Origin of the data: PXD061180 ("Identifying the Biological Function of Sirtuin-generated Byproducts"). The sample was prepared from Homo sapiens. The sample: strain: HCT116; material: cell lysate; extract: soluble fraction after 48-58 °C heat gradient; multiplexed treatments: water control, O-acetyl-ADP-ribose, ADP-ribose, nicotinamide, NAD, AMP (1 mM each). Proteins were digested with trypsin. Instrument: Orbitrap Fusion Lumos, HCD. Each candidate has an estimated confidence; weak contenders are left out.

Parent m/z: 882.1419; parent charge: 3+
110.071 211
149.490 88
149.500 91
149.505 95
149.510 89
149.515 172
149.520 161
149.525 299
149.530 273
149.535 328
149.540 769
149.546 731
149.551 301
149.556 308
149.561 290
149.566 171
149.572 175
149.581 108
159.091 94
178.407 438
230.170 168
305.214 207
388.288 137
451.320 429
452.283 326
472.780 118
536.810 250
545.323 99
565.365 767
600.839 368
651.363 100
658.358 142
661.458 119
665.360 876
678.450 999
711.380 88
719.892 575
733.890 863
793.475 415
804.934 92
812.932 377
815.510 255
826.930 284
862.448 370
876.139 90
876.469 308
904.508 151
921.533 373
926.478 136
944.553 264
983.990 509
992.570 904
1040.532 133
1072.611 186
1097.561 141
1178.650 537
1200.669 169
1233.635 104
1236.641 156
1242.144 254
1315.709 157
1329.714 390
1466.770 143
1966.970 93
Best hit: (+304.21)-FLIHEQQEHWAQDLNK(+304.21) - high, 99%
Theoretical neutral mass: 2643.4055 Da
Precursor error: -0.6 ppm
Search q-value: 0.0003
Source protein: 1-phosphatidylinositol 4,5-bisphosphate phosphodiesterase gamma-2 (PLCG2, P16885)
Species: Homo sapiens
Ions assigned:
immonium H	110.07
immonium W	159.09
intact tag	305.21
y1	451.32
b1	452.28
b5^2	472.78
b6^2	536.81
b2	565.37
b7^2	600.84
y8^2	658.36
b8^2	665.36
b3	678.45
b9^2	733.89
y4	793.48
b4	815.51
b10^2	826.93
b11^2	862.45
p-H2O^3	876.14
p-NH3^3	876.47
y5-NH3	904.51
y5	921.53
b12^2	926.48
b5	944.55
b13^2	983.99
y6	992.57
b14^2	1040.53
b6	1072.61
b15^2	1097.56
y7	1178.65
b7	1200.67
y8	1315.71
b8	1329.71
b9	1466.77
b13	1966.97